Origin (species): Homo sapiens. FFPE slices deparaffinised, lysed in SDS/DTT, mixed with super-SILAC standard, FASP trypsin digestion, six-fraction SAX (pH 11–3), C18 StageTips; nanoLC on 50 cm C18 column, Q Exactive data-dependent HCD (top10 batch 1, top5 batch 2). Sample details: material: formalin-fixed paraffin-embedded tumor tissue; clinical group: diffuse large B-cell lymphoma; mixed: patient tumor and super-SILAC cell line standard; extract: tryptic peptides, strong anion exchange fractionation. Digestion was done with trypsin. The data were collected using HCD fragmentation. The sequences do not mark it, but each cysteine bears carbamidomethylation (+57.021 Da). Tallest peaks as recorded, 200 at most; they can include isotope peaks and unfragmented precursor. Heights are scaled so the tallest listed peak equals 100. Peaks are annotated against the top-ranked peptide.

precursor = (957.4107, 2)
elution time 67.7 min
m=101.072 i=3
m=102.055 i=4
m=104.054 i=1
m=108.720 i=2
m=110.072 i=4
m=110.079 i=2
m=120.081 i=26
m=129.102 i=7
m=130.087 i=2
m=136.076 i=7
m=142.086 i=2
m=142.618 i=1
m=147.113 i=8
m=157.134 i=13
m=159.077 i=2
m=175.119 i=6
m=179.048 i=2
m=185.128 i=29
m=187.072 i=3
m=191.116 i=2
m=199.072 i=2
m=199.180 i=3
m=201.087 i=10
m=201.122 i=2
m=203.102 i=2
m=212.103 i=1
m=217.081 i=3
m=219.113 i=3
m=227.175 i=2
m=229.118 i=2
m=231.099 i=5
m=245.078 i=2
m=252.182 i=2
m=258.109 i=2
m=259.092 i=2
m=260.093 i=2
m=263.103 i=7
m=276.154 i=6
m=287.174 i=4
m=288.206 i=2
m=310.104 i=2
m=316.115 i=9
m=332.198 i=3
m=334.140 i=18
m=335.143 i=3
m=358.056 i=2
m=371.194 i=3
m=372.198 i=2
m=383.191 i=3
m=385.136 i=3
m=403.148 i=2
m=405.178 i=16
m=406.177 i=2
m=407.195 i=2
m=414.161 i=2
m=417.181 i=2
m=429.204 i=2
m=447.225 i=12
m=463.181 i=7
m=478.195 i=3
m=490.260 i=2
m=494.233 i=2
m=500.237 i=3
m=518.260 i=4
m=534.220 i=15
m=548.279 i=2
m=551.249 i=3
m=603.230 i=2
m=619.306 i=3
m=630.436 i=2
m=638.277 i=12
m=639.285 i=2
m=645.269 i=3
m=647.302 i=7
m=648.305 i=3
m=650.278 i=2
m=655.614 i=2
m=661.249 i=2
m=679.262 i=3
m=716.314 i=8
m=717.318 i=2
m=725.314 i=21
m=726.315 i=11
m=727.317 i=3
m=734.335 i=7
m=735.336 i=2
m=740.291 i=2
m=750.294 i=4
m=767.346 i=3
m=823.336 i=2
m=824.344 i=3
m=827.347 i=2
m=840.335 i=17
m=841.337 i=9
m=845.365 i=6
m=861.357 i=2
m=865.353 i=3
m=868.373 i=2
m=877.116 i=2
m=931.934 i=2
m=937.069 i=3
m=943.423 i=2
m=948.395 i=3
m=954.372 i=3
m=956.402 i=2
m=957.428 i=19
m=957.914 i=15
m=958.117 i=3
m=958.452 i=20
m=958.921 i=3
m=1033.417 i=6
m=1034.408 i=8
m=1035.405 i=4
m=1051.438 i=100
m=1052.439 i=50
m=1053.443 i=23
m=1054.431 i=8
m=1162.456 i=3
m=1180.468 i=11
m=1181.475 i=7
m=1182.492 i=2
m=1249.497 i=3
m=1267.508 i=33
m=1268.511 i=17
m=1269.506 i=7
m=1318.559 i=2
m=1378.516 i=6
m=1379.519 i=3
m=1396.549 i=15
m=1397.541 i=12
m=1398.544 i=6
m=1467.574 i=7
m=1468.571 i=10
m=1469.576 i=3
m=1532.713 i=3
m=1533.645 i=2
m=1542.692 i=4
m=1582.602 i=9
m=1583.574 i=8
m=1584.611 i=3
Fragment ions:
147.113: y1 +K
276.154: y2 +E
407.195: y3 +M
494.233: y4 +S
551.249: y5 +G
638.277: y6 +S
725.314: y7 +S
840.335: y8 +N[Deamidated]
954.372: y9 +N
1051.438: y10 +P
1180.468: y11 +E
1267.508: y12 +S
1396.549: y13 +E
1467.574: y14 +A
1582.602: y15 +D
865.353: y16^2+ +F
185.128: b2 +IA
332.198: b3 +F
447.225: b4 +D
518.260: b5 +A
647.302: b6 +E
734.335: b7 +S
129.102: y1-H2O
130.087: y1-NH3
534.220: y5-NH3
1033.417: y10-H2O
1034.408: y10-NH3
1162.456: y11-H2O
1249.497: y12-H2O
1378.516: y13-H2O
429.204: b4-H2O
716.314: b7-H2O
845.365: b8-H2O
157.134: a2
619.306: a6
948.395: parent-H2O^2+
159.077: internal DA-CO
187.072: internal DA
191.116: internal AF-CO
199.072: internal ES-H2O
201.087: internal AE
212.103: internal PN
217.081: internal ES
219.113: internal AF
263.103: internal FD
316.115: internal DAE
334.140: internal AFD
403.148: internal DAES
405.178: internal AFDA
414.161: internal PNN[Deamidated]S
463.181: internal FDAE
102.055: imm. E
104.054: imm. M
120.081: imm. F
335.143: internal AFD isotope
406.177: internal AFDA isotope
639.285: y6 isotope
648.305: b6 isotope
717.318: b7-H2O isotope
726.315: y7 isotope
727.317: y7 2nd isotope
735.336: b7 isotope
841.337: y8 isotope
1035.405: y10-NH3 isotope
1052.439: y10 isotope
1053.443: y10 2nd isotope
1181.475: y11 isotope
1268.511: y12 isotope
1269.506: y12 2nd isotope
1379.519: y13-H2O isotope
1397.541: y13 isotope
1398.544: y13 2nd isotope
1468.571: y14 isotope
1469.576: y14 2nd isotope
Peptide call: IAFDAESEPNN[Deamidated]SSGSMEK (strong, 95%)
PTMs: deamidation on N11
Mass error: +3.8 ppm
Bonds covered: 16 of 17
Species: Homo sapiens
Order not fixed by the main ion series: I1-A2